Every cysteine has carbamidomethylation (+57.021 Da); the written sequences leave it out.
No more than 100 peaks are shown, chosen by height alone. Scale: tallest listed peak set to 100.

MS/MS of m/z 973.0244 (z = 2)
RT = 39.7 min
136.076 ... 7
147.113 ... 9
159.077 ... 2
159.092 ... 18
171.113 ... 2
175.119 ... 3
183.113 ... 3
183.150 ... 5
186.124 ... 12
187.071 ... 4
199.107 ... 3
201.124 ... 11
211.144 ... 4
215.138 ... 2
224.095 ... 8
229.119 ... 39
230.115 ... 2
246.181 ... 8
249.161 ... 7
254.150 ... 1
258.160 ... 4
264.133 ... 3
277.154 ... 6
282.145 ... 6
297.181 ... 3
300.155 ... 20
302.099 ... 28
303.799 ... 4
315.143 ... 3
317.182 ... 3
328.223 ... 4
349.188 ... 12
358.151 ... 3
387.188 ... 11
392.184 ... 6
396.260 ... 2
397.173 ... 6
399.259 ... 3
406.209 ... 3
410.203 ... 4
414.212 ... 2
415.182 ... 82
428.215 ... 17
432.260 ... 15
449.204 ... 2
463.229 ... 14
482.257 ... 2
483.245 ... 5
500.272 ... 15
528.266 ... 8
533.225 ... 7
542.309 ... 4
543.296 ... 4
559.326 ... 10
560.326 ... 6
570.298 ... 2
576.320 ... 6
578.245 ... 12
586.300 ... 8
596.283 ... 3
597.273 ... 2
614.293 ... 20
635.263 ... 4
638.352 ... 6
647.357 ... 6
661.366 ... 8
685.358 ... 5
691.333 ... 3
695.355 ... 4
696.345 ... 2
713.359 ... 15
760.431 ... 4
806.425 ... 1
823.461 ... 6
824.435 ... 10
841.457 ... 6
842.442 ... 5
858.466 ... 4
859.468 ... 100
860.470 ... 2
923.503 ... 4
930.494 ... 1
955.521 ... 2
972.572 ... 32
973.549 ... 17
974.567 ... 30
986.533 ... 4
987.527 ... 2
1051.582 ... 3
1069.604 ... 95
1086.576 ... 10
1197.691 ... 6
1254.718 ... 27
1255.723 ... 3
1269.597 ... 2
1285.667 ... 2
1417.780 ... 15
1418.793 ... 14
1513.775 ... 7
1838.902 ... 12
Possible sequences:
#1 IDADIYGKPIPTTQWVK (0.99)
Formula: C91H141N21O26; Monoisotopic mass: 1944.0357 Da; Share of listed intensity explained: 71%; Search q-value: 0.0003; From protein: Titin (Ttn, A2ASS6); Location: 24352-24368; Precursor neutral mass: 1944.034 Da; Order not shown by the fragments: I1-D2, P9-I10, P11-T12, T13-Q14
Matched peaks:
- y7, 859.468
- y9, 1069.604
- b4, 415.182
- b2, 229.119
- internal DAD, 302.099
- y11, 1254.718
- internal PTTQW, 614.293
- b3, 300.155
- immonium W, 159.092
- internal PTTQ, 428.215
- y3, 432.260
- internal PTTQWV, 713.359
- a5, 500.272
- y12, 1417.780
- y12 isotope, 1418.793
- internal GK, 186.124
- internal YGK, 349.188
- a4, 387.188
- a2, 201.124
- b10, 1086.576
- y1, 147.113
- b5, 528.266
- y5, 661.366
- y2, 246.181
- internal IY-CO, 249.161
- immonium Y, 136.076
- b3-H2O, 282.145
- internal PIPTTQ, 638.352
- internal DIY, 392.184
- y10, 1197.691
- b4-H2O, 397.173
- internal IY, 277.154
- y7-H2O, 841.457
- internal PI-CO, 183.150
- y7-NH3, 842.442
- internal PI, 211.144
- y4-H2O, 542.309
- internal DA, 187.071
- y4-NH3, 543.296
- internal QW, 315.143
- b6, 691.333
- internal PT, 199.107
- y11 isotope, 1255.723
- internal PT-CO, 171.113
- y8-NH3, 955.521
- internal DIYG, 449.204
- y7 isotope, 860.470
- internal DA-CO, 159.077
- internal TQ, 230.115
- internal GKPI, 396.260
- internal QWV, 414.212

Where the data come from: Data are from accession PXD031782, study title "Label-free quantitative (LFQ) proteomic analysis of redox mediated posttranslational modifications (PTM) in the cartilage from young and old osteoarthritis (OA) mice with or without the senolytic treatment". The sample was prepared from Mus musculus. Sample details: strain: C57BL/6; material: knee joint cartilage; health: osteoarthritis (anterior cruciate ligament transection). Proteins were cut into peptides with trypsin. Note that the instrument was Q Exactive HF.